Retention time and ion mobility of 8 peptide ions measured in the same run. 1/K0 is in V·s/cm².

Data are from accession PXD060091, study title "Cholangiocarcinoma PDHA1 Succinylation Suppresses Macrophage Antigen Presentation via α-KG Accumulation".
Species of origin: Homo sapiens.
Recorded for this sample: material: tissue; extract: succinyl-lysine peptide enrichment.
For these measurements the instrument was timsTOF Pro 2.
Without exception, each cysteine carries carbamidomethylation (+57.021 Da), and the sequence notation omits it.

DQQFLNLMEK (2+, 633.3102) RT 39.3 min; 1/K0 = 0.940
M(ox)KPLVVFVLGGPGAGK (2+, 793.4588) RT 41.1 min; 1/K0 = 1.040
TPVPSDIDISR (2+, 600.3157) RT 25.1 min; 1/K0 = 0.882
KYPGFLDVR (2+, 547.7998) RT 27.0 min; 1/K0 = 0.891
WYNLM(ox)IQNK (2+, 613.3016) RT 29.9 min; 1/K0 = 0.920
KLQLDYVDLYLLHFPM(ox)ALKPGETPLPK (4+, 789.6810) RT 54.1 min; 1/K0 = 1.051
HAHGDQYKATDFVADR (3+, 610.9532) RT 11.1 min; 1/K0 = 0.910
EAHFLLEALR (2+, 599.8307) RT 37.2 min; 1/K0 = 0.937